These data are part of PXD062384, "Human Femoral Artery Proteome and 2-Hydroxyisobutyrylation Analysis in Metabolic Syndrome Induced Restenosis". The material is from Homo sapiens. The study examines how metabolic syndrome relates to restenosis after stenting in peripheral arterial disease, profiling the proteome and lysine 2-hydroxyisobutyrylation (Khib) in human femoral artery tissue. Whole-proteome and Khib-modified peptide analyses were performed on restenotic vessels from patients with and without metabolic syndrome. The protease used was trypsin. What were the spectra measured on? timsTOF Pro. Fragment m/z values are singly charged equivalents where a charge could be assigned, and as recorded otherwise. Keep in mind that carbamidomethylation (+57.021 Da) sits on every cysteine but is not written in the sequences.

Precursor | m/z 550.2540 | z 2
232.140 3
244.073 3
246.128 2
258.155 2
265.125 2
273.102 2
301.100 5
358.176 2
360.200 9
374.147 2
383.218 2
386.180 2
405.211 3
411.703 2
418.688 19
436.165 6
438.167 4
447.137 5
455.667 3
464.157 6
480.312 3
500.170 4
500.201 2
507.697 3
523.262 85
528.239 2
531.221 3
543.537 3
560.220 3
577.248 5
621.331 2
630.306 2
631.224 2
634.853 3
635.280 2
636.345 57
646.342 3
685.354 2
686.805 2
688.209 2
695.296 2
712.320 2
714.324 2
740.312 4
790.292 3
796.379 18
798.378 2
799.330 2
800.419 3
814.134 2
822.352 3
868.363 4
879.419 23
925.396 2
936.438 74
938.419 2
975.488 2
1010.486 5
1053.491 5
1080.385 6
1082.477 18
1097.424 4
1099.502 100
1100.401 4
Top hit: YGT(-18.01)CIYQGR
Match probability: 90%
Calculated monoisotopic mass: 1098.4917 Da
Error: +1.6 ppm
Explained intensity: 71%
Backbone bonds with an ion: 8 of 8
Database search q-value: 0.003
Neutral mass: 1098.493 Da
Peak labels: 232.140 y(2), 360.200 y(3), 523.262 y(4), 636.345 y(5), 796.379 y(6), 879.419 y(7), 936.438 y(8), 464.157 b(4), 577.248 b(5), 740.312 b(6), 868.363 b(7), 925.396 b(8), 436.165 a(4), 1099.502 parent, 301.100 int(GT(-18.01)C), 405.211 int(IYQ)